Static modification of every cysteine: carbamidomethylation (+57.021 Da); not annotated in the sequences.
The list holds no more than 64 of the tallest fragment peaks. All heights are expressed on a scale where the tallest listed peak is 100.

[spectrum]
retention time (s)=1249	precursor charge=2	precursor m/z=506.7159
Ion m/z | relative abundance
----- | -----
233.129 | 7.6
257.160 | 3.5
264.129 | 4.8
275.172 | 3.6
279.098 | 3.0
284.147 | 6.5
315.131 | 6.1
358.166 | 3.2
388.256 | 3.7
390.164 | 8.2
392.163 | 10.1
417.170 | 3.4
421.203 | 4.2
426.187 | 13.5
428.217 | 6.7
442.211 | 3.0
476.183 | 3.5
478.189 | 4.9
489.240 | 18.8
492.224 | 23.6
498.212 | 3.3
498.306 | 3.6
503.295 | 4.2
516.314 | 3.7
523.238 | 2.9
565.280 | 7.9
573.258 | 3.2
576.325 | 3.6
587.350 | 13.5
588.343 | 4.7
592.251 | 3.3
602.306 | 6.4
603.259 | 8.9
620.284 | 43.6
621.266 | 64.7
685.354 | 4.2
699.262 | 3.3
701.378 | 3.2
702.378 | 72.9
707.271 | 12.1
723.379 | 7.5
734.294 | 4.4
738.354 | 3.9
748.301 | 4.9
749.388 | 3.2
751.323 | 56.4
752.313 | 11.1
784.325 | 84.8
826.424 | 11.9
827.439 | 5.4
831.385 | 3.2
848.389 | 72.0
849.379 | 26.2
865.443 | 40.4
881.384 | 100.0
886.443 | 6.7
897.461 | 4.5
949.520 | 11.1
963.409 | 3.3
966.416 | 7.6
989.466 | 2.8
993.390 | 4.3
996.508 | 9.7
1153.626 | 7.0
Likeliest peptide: MPYEAMDR (prob. 99%)
Modified residues: none; Chemical formula: C42H65N11O14S2; Precursor error: +1.8 ppm; Share of listed intensity explained: 35%; Cleavages seen: 5 of 7; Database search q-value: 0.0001; Observed mass: 1011.417 Da
Ions assigned: 390.164 (internal PYE), 392.163 (b3), 492.224 (y4), 592.251 (b5), 603.259 (y5-H2O), 621.266 (y5), 707.271 (internal PYEAMD), 784.325 (y6), 881.384 (y7)

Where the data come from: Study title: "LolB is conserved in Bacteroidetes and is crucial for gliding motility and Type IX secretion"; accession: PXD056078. The sample was obtained from Flavobacterium johnsoniae. Proteins were digested with trypsin. The instrument in this experiment was timsTOF Pro.